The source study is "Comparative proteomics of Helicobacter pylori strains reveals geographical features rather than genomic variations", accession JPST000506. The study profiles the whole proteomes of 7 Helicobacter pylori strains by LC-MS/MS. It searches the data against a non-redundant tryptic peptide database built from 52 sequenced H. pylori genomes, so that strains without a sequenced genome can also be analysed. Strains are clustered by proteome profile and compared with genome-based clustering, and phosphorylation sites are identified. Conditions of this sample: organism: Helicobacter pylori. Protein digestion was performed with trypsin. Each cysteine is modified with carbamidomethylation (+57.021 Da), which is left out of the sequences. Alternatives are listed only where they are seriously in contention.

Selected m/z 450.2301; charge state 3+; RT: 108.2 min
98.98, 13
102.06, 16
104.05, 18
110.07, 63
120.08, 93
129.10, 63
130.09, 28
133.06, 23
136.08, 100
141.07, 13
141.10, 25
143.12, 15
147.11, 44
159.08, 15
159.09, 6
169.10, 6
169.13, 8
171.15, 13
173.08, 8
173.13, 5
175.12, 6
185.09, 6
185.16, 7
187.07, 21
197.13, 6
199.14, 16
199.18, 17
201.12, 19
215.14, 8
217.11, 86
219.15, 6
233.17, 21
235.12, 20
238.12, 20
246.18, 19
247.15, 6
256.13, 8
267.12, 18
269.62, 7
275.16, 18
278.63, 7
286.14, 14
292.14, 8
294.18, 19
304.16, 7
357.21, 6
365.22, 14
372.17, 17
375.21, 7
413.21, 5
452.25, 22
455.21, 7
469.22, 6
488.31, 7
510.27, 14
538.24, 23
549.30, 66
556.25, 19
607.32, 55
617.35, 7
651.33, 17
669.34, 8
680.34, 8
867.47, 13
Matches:
* PGHYTIMPSAFK - 99%
Calculated monoisotopic mass: 1347.6645 Da | Precursor mass error: +2.9 ppm | Cleavages seen: 9 of 11 | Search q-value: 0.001 | Neutral mass: 1347.668 Da | Order not fixed by the main ion series: P1-H3
Fragment assignments:
104.05	imm(M)
110.07	imm(H)
120.08	imm(F)
129.10	y1-H2O
130.09	y1-NH3
136.08	imm(Y)
141.07	internal SA-H2O
147.11	y1
159.08	internal SA
185.09	internal PS
197.13	internal TI-H2O
215.14	internal TI
238.12	internal PSA-H2O
256.13	internal PSA
269.62	b5-H2O^2
275.16	y5^2
278.63	b5^2
292.14	b3
294.18	y2
365.22	y3
452.25	y4
455.21	b4
538.24	b5-H2O
549.30	y5
556.25	b5
651.33	b6-H2O
669.34	b6
680.34	y6